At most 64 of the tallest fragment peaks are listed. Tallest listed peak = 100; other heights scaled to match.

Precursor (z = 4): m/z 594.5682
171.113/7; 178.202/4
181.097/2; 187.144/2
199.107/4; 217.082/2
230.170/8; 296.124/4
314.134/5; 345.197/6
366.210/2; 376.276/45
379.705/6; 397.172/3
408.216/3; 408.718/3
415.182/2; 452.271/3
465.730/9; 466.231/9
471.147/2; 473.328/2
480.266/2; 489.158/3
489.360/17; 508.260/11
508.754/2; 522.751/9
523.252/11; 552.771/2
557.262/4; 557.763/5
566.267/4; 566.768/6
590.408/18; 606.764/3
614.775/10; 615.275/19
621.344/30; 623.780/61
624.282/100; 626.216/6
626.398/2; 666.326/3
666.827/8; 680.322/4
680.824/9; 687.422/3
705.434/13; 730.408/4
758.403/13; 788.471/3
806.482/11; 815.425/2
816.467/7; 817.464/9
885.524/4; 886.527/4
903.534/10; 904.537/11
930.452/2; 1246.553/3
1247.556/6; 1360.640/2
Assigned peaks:
y_1 +K(+229.16) 376.276
y_2 +I 489.360
y_3 +T 590.408
y_4 +D 705.434
y_5 +T 806.482
y_6 +P 903.534
y_6++ 452.271
b_1 +(+229.16)-D 345.197
b_2 +Y 508.260
b_3 +L 621.344
b_4 +H 758.403
b_4++ 379.705
b_5 +G 815.425
b_5++ 408.216
b_6 +D 930.452
b_6++ 465.730
b_7++ +N 522.751
b_8++ +S 566.267
b_9 +D 1246.553
b_9++ 623.780
b_10++ +I 680.322
y_4-H2O 687.422
y_5-H2O 788.471
y_6-H2O 885.524
b_8-H2O++ 557.262
b_9-H2O++ 614.775
a_2 480.266
a_4 730.408
PT-CO internal 171.113
PT-H2O internal 181.097
PT internal 199.107
TD internal 217.082
PTD-H2O internal 296.124
PTD internal 314.134
PTDT internal 415.182
intact tag 230.170
b_5++ isotope 408.718
b_6++ isotope 466.231
b_7++ isotope 523.252
b_8++ isotope 566.768
y_6-H2O isotope 886.527
y_6 isotope 904.537
Peptide candidates:
  (+229.16)-DYLHGDNSDIIPTDTIK(+229.16): confident
Chemical formula: C99[13C]8H169N23[15N]2O35
Precursor error: +0.6 ppm
Cleavages seen: 16 of 16
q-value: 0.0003
From protein: Uricase (Uox, P25688)
Position in protein: 56-72
Organism: Mus musculus
Observed mass: 2374.244 Da

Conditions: organism=Mus musculus. Recorded for this sample: run type: fraction series; material: liver; genotype: Hlcs floxed; time: 24 h fasted; tmt mix: eGFP-injected control and iCre-injected Hlcs liver knockout; fraction: 14. The protease used was trypsin. Run on Orbitrap Fusion Lumos, fragmented with HCD.